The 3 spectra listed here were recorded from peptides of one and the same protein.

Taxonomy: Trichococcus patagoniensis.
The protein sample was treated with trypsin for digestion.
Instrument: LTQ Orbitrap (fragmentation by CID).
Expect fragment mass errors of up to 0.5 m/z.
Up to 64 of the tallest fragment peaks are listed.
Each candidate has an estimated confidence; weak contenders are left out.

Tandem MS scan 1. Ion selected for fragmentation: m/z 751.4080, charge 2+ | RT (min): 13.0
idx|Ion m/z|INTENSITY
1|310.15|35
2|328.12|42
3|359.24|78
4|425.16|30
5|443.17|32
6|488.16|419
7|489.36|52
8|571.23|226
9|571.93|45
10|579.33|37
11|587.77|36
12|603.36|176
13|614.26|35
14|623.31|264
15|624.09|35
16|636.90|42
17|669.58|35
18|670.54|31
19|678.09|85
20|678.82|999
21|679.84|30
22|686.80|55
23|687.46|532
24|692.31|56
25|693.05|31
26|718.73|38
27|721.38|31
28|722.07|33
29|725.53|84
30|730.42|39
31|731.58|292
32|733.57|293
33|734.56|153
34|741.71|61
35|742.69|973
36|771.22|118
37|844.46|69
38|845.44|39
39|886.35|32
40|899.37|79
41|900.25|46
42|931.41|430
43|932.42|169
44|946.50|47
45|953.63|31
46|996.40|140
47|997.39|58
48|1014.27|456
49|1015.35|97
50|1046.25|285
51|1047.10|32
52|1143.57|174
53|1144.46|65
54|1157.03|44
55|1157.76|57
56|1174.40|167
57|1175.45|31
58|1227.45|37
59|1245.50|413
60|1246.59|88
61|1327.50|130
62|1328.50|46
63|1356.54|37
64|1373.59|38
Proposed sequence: KQAQDSIKDEAIR
Match confidence: very high
Fragment matches: 310.15: b3-H2O, 328.12: b3, 359.24: y3, 488.16: y4, 489.36: y4 13C, 571.23: b5, 587.77: y10^2, 603.36: y5, 623.31: y11^2, 687.46: y12^2, 731.58: y6, 742.69: p-H2O^2, 771.22: b7, 844.46: y7, 845.44: y7 13C, 899.37: b8, 900.25: b8 13C, 931.41: y8, 932.42: y8 13C, 996.40: b9-H2O, 1014.27: b9, 1015.35: b9 13C, 1046.25: y9, 1047.10: y9 13C, 1143.57: b10, 1144.46: b10 13C, 1174.40: y10, 1175.45: y10 13C, 1227.45: y11-H2O, 1245.50: y11, 1246.59: y11 13C, 1327.50: b12, 1328.50: b12 13C, 1356.54: y12-NH3, 1373.59: y12

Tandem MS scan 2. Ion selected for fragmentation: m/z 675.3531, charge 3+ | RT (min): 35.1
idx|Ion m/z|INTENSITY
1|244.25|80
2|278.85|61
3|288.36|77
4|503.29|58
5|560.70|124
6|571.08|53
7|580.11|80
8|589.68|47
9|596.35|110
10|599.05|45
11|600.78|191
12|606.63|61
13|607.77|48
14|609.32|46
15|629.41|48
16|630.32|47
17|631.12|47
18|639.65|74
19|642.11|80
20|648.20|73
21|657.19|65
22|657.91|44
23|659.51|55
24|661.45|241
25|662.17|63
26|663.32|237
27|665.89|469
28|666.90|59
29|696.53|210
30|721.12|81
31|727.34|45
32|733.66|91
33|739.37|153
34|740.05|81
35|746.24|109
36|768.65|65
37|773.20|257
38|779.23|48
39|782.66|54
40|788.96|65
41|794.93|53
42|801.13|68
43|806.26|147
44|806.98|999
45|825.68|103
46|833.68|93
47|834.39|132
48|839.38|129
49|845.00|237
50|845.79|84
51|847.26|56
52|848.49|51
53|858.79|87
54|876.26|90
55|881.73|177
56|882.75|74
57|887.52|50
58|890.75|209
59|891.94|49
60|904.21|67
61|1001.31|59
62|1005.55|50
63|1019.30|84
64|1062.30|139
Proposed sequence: LKSIEAM(+15.99)SEDGTFELLPK
Match confidence: very high
Fragment matches: 244.25: y2, 503.29: b9^2, 560.70: b10^2, 571.08: b5, 580.11: b11-H2O^2, 639.65: b12^2, 642.11: b6, 727.34: y13^2, 746.24: y6, 834.39: b15^2, 839.38: y15-H2O^2, 847.26: y7, 876.26: b8, 881.73: b16-H2O^2, 890.75: b16^2, 1019.30: y9

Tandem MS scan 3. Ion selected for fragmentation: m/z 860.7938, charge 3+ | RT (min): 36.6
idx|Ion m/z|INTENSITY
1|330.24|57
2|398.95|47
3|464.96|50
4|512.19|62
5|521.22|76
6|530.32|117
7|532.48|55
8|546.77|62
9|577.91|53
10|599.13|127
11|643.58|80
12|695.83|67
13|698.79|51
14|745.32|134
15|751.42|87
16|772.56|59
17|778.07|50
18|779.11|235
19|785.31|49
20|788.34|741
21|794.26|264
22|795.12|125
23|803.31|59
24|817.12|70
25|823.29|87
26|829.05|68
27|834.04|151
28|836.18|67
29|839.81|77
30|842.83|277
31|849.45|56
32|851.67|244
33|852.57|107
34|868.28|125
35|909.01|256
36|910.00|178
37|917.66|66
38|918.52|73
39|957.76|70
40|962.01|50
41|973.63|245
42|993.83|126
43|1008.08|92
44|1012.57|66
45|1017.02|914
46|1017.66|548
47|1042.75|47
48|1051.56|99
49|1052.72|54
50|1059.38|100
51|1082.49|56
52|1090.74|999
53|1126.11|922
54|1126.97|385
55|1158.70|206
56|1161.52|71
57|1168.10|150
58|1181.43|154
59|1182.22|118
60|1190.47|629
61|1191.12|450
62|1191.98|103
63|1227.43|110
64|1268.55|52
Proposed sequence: SIEAM(+15.99)SEDGTFELLPKKEVSILK
Match confidence: very high
Fragment matches: 330.24: b3, 530.32: b5-H2O, 577.91: y10^2, 751.42: y20^3, 772.56: y13^2, 794.26: y21^3, 823.29: y14^2, 851.67: y15^2, 909.01: y16^2, 973.63: y17^2, 1008.08: y18-H2O^2, 1017.02: y18^2, 1090.74: y19^2, 1126.11: y20^2, 1190.47: y21^2

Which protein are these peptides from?
Small ribosomal subunit protein uS2 (rpsB, A0A2T5IKB4).

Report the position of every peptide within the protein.
KQAQDSIKDEAIR (74-86), LKSIEAMSEDGTFELLPK (114-131), SIEAMSEDGTFELLPKKEVSILK (116-138).

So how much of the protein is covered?
15% coverage, from 38 of 261 residues.